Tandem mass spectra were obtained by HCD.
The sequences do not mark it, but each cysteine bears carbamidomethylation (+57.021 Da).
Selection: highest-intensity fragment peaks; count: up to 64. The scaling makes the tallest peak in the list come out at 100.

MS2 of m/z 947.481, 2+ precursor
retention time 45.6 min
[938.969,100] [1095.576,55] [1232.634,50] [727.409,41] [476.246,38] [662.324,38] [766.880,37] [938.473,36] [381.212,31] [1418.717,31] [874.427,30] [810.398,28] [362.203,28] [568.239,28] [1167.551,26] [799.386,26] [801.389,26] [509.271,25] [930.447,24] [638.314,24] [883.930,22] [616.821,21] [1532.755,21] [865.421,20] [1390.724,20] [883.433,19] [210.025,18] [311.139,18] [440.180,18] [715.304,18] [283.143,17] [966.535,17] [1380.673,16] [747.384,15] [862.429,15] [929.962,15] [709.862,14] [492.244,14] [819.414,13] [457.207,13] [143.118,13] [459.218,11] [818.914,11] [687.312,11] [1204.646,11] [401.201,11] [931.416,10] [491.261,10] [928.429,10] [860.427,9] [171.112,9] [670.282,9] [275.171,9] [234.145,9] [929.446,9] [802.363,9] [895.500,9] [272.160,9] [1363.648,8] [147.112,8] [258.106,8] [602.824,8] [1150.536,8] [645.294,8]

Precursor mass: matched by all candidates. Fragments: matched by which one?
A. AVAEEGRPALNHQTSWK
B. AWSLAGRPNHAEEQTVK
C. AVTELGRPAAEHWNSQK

C, namely AVTELGRPAAEHWNSQK. Tally of matched b and y ions: 5 for A, 3 for B and 26 for C.

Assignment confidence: confident
Marked peaks: 143.118 [a2] | 147.112 [y1] | 171.112 [b2] | 272.160 [b3] | 275.171 [y2] | 362.203 [y3] | 401.201 [b4] | 459.218 [y4-NH3] | 476.246 [y4] | 616.821 [b12 2+] | 645.294 [y5-NH3] | 662.324 [y5] | 709.862 [b13 2+] | 727.409 [b7] | 747.384 [y13 2+] | 766.880 [b14 2+] | 799.386 [y6] | 801.389 [b15-H2O 2+] | 810.398 [b15 2+] | 862.429 [y15 2+] | 865.421 [b16-H2O 2+] | 874.427 [b16 2+] | 895.500 [b9] | 928.429 [y7] | 938.473 [p-H2O 2+] | 938.969 [p-NH3 2+] | 966.535 [b10] | 1095.576 [b11] | 1167.551 [y10] | 1204.646 [a12] | 1232.634 [b12] | 1363.648 [y12-NH3] | 1380.673 [y12] | 1390.724 [a13] | 1418.717 [b13] | 1532.755 [b14]